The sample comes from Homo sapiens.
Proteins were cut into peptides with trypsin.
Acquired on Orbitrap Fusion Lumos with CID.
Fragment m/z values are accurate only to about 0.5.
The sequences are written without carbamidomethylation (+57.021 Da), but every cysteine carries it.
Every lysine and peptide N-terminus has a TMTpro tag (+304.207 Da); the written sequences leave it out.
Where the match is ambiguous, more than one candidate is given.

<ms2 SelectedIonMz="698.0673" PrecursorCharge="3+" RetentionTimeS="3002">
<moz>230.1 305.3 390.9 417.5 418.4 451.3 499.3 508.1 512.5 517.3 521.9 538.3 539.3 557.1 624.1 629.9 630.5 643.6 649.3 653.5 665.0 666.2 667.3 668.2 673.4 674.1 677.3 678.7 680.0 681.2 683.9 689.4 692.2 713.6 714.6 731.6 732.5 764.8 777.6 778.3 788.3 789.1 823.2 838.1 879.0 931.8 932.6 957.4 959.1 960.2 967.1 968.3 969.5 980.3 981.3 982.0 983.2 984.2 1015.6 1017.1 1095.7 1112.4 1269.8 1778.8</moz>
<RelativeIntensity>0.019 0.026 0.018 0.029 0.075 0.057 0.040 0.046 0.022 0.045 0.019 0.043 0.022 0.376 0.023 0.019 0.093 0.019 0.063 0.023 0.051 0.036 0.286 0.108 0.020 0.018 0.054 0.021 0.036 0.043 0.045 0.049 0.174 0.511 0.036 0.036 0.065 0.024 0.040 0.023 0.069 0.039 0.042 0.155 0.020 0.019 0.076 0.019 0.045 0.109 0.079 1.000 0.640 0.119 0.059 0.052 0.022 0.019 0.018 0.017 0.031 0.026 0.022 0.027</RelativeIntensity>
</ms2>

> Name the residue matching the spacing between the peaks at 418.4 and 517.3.
The residue mass of valine (V) is 99.1, which matches the gap of 98.9.

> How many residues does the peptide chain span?
Residues: 13.

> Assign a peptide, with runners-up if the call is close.
LVIPNRDPTDESK
Confidence in the match: high, 99%
Competing matches: none

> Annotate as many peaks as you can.
b10 2+	713.6
b7 2+	557.1
y3	667.3
parent-H2O 3+	692.2
y12 2+	838.1
y6	980.3
y3 isotope	668.2
b3	630.5
b1	418.4
y11 2+	788.3
y3-H2O	649.3
y6 isotope	981.3
y1	451.3
b2	517.3
y2	538.3